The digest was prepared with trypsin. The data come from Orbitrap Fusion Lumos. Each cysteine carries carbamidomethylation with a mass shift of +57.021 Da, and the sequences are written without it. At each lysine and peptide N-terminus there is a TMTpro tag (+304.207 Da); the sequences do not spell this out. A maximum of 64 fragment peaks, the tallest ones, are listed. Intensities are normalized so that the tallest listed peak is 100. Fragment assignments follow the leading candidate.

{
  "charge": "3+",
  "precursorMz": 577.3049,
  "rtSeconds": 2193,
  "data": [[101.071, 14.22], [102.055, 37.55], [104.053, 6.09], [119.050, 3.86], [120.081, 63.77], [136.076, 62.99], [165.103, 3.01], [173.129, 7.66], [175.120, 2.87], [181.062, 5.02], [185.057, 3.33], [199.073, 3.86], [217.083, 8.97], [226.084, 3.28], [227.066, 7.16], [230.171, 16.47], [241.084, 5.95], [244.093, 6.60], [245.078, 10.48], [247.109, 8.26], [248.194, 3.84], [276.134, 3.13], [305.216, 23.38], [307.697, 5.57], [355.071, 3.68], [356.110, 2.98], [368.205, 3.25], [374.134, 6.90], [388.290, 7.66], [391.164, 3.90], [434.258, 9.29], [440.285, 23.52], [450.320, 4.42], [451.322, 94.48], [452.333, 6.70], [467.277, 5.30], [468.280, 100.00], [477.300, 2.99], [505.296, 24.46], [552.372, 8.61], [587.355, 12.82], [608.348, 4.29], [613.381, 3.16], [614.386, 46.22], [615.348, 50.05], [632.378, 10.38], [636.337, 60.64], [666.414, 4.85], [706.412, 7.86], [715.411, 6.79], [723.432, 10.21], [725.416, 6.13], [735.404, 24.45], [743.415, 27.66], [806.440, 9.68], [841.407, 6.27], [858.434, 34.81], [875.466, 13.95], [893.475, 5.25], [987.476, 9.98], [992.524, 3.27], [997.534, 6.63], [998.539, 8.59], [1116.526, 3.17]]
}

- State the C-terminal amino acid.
  Lysine, K.

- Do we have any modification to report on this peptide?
  No, nothing to report.

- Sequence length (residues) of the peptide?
  Its length is 8 residues.

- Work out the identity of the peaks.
  Q immonium (101.07) | E immonium (102.06) | F immonium (120.08) | Y immonium (136.08) | int DE-CO (217.08) | int DE-H2O (227.07) | int QD (244.09) | int DE (245.08) | int FQ (276.13) | tag ion (305.22) | y(2)++ (307.70) | int FQD (391.16) | a(1) (440.29) | y(1) (451.32) | b(1) (468.28) | a(2) (587.36) | y(2) (614.39) | b(2) (615.35) | a(3) (715.41) | y(3)-H2O (725.42) | b(3) (743.42) | b(4)-NH3 (841.41) | b(4) (858.43) | b(5) (987.48) | b(6) (1116.53)

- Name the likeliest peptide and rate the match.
  #1 YFQDEEYK (confidence 99%)
Probable second peptide in the scan: EAMVASLGNTK, charge 3, m/z 577.00; its peaks: b(2) (505.30) | y(2) (552.37) | b(3) (636.34) | y(3) (666.41) | y(4) (723.43) | b(4) (735.40) | b(5) (806.44) | b(6) (893.48)